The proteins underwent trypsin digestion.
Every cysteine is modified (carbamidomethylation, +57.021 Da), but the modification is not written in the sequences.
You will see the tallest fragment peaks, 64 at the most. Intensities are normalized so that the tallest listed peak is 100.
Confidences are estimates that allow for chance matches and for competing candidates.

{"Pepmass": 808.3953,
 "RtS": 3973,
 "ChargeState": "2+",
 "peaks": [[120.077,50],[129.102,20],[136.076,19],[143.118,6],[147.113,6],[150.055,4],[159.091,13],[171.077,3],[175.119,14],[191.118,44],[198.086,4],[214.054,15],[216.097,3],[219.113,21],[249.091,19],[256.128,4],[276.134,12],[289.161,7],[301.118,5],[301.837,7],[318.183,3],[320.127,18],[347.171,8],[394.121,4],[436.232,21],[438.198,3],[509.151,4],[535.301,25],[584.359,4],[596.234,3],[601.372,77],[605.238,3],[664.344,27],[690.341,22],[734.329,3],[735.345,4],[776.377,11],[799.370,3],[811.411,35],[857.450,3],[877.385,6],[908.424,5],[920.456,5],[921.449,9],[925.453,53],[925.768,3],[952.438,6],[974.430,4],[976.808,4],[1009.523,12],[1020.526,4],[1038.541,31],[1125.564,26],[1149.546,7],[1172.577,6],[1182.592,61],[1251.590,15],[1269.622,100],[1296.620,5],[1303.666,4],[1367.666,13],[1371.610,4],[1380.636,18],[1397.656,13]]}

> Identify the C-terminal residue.
The residue is arginine (R).

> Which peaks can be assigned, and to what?
y11 1269.622
y10 1182.592
y7 925.453
a2 191.118
y6 811.411
y8 1038.541
y5 664.344
y9 1125.564
y4 535.301
y12-H2O^2 690.341
b2 219.113
y3 436.232
y12-NH3 1380.636
y11-H2O 1251.590
y1 175.119
internal FQ 276.134
b3 347.171
y2 289.161
b9 952.438
y7-NH3 908.424
internal QS-H2O 198.086
y8-H2O 1020.526
internal QS 216.097

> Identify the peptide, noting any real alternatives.
- AFQSGSLNFEVFNR - secure, 99%

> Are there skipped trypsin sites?
It has none.